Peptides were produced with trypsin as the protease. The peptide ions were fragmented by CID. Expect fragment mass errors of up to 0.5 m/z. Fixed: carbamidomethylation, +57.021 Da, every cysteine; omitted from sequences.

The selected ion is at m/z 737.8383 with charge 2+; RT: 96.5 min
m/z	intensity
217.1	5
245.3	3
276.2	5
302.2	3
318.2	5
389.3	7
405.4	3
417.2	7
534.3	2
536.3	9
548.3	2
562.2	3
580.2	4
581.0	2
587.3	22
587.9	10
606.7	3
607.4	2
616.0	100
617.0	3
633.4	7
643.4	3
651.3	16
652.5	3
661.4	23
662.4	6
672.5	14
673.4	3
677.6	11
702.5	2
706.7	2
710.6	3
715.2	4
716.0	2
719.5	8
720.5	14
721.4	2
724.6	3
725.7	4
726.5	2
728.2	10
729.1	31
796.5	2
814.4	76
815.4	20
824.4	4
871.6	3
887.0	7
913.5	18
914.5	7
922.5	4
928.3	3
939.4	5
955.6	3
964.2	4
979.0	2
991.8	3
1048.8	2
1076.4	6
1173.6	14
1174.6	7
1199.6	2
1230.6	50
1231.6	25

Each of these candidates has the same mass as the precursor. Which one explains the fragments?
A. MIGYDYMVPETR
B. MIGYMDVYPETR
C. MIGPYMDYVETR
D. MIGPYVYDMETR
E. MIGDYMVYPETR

The answer is D.

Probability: 0.99
Peak annotations:
a2+ 217.1
b2+ 245.3
y2+ 276.2
b3+ 302.2
y3+ 405.4
a5+ 534.3
y4+ 536.3
b5+ 562.2
y9++ 587.3
y10++ 616.0
b6-H2O+ 643.4
y5+ 651.3
y5+ M+1 652.5
b6+ 661.4
b6+ M+1 662.4
y11++ 672.5
precursor-H2O++ 729.1
y6+ 814.4
y6+ M+1 815.4
b7+ 824.4
y7+ 913.5
y7+ M+1 914.5
b8+ 939.4
y8+ 1076.4
y9+ 1173.6
y9+ M+1 1174.6
b10+ 1199.6
y10+ 1230.6
y10+ M+1 1231.6